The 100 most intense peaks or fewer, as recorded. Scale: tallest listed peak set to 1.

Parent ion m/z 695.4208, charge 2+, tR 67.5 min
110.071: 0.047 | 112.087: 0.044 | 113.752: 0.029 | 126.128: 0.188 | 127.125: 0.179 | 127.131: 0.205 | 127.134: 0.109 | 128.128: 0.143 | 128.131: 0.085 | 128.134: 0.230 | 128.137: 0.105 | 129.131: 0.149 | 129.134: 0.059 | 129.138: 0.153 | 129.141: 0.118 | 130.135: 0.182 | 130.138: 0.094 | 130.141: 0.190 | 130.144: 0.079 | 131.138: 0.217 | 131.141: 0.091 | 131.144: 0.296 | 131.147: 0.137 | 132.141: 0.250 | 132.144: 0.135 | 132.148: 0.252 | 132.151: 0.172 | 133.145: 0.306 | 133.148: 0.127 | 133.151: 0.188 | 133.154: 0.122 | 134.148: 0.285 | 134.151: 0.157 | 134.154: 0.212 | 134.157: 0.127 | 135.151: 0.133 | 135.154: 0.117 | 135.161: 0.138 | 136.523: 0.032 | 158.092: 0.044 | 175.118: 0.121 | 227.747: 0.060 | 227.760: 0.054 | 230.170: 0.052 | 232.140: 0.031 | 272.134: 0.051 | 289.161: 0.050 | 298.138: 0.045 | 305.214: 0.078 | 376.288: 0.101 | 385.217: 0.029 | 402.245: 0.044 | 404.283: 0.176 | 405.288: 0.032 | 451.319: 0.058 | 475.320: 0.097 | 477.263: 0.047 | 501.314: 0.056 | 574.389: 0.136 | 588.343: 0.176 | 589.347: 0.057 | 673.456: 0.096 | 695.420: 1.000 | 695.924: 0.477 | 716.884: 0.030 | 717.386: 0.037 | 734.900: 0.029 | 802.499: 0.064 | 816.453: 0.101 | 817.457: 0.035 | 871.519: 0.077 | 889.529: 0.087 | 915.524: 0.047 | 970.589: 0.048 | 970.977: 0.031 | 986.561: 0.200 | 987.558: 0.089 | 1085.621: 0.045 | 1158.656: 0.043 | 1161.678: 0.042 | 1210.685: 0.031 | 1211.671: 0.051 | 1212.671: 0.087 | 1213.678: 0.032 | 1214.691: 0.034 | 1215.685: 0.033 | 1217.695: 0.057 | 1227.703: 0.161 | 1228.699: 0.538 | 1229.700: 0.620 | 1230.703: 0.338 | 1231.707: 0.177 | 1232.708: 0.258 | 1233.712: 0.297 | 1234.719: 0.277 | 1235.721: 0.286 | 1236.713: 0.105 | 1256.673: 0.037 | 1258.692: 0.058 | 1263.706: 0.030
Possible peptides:
#1 (+304.21)-VAVVESVIGGR: very high
PTMs: a TMTpro tag on the N-terminus | Elemental formula: C55[13C]7H109N15[15N]2O18 | Monoisotopic mass: 1388.8312 Da | Precursor mass error: -3.0 ppm | Matched intensity: 69% | Bonds covered: 10 of 10 | Source protein: MBT domain-containing protein 1 (MBTD1, Q05BQ5) | Residues: 304-314
Peak labels: 175.118 [y1 +R] | 232.140 [y2 +G] | 289.161 [y3 +G] | 402.245 [y4 +I] | 501.314 [y5 +V] | 588.343 [y6 +S] | 717.386 [y7 +E] | 816.453 [y8 +V] | 915.524 [y9 +V] | 986.561 [y10 +A] | 404.283 [b1 +(+304.21)-V] | 475.320 [b2 +A] | 574.389 [b3 +V] | 673.456 [b4 +V] | 802.499 [b5 +E] | 889.529 [b6 +S] | 158.092 [y1-NH3] | 272.134 [y3-NH3] | 385.217 [y4-NH3] | 871.519 [b6-H2O] | 970.589 [b7-H2O] | 376.288 [a1] | 695.420 [precursor++] | 112.087 [imm R-NH3] | 305.214 [tag ion] | 126.128 [reporter] | 127.125 [reporter] | 127.131 [reporter] | 127.134 [reporter] | 128.128 [reporter] | 128.131 [reporter] | 128.134 [reporter] | 128.137 [reporter] | 129.131 [reporter] | 129.134 [reporter] | 129.138 [reporter] | 129.141 [reporter] | 130.135 [reporter] | 130.138 [reporter] | 130.141 [reporter] | 130.144 [reporter] | 131.138 [reporter] | 131.141 [reporter] | 131.144 [reporter] | 131.147 [reporter] | 132.141 [reporter] | 132.144 [reporter] | 132.148 [reporter] | 132.151 [reporter] | 133.145 [reporter] | 133.148 [reporter] | 133.151 [reporter] | 133.154 [reporter] | 134.148 [reporter] | 134.151 [reporter] | 134.154 [reporter] | 134.157 [reporter] | 135.151 [reporter] | 135.154 [reporter] | 135.161 [reporter] | 405.288 [b1 13C] | 589.347 [y6 13C] | 695.924 [precursor++ 13C] | 817.457 [y8 13C] | 987.558 [y10 13C]

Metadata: Organism(s): Homo sapiens. Sample details: material: cells. Proteins were proteolysed with trypsin. Fragmentation type: HCD.